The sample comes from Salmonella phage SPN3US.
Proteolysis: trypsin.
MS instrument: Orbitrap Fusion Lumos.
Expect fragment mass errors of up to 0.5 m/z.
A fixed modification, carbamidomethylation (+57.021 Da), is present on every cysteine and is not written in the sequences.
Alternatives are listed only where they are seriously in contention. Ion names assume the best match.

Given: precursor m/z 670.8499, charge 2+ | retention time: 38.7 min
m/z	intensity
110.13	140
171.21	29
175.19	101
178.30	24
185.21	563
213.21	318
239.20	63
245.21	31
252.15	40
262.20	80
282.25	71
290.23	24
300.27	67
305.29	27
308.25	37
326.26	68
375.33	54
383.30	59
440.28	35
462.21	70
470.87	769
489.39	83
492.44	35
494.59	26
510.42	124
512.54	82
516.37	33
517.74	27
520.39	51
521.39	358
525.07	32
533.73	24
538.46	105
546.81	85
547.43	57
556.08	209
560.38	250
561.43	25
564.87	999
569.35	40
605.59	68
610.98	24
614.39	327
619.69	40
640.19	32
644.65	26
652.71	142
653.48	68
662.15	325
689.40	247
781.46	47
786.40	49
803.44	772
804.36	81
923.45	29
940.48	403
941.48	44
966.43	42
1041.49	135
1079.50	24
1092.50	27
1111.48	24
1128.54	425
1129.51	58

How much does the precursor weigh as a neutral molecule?
Taking the proton mass 1.00728 off the m/z and then multiplying by 2 gives 1339.685 Da.

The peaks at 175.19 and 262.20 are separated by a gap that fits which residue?
Gap: 87.01 | Match: serine (S) | Residue mass: 87.03

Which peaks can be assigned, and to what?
{"175.19": "y1", "262.20": "y2", "375.33": "y3", "489.39": "y4", "560.38": "y5", "689.40": "y6", "803.44": "y7", "940.48": "y8", "470.87": "y8++", "1041.49": "y9", "521.39": "y9++", "1128.54": "y10", "564.87": "y10++", "614.39": "y11++", "213.21": "b2", "300.27": "b3", "538.46": "b5", "781.46": "b7", "966.43": "b9", "1079.50": "b10", "245.21": "y2-NH3", "786.40": "y7-NH3", "923.45": "y8-NH3", "512.54": "y9-H2O++", "1111.48": "y10-NH3", "556.08": "y10-H2O++", "282.25": "b3-H2O", "383.30": "b4-H2O", "520.39": "b5-H2O", "185.21": "a2", "510.42": "a5", "662.15": "p-H2O++", "110.13": "immonium H", "561.43": "y5 isotope", "804.36": "y7 isotope", "941.48": "y8 isotope", "1129.51": "y10 isotope"}

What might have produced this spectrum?
- LVSTHNEANLSR (99%)